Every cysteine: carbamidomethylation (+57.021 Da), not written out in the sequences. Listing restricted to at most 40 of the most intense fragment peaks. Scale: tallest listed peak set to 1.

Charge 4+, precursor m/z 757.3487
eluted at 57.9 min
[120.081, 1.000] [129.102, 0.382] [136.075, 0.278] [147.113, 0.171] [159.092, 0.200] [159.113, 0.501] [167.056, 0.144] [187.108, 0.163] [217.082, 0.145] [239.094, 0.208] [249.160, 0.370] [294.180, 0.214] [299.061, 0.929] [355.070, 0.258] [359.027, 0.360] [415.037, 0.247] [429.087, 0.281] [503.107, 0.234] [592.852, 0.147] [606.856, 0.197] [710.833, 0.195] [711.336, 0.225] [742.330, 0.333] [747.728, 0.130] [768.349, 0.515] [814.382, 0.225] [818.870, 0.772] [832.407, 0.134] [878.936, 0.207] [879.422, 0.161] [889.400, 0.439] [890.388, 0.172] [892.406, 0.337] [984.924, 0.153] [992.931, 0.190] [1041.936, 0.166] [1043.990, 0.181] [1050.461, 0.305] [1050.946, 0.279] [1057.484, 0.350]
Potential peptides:
  IYKDM(ox)FLDSNFTDTESRDHGASWFK	highly likely
Modifications: oxidation on M5; Formula: C135H192N34O44S; Error: +3.5 ppm; Share of listed intensity explained: 49%; Bond coverage: 10 of 24; Protein's organism: Homo sapiens; Residues the ladder does not order: I1-F6, S9-N10, T14-D18, H19-W23
Assigned peaks:
  147.113 y1
  294.180 y2
  832.407 y7
  710.833 y12 2+
  768.349 y13 2+
  818.870 y14 2+
  892.406 y15 2+
  992.931 y17 2+
  1050.461 y18 2+
  814.382 b6
  129.102 y1-H2O
  1041.936 y18-NH3 2+
  249.160 a2
  217.082 internal TD
  120.081 Imm-F
  136.075 Imm-Y
  159.092 Imm-W
  711.336 y12 2+ isotope

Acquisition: The sample material stems from Homo sapiens. Sample conditions: tag: TAP. Digestion of the proteins employed trypsin. Ion dissociation was performed by HCD.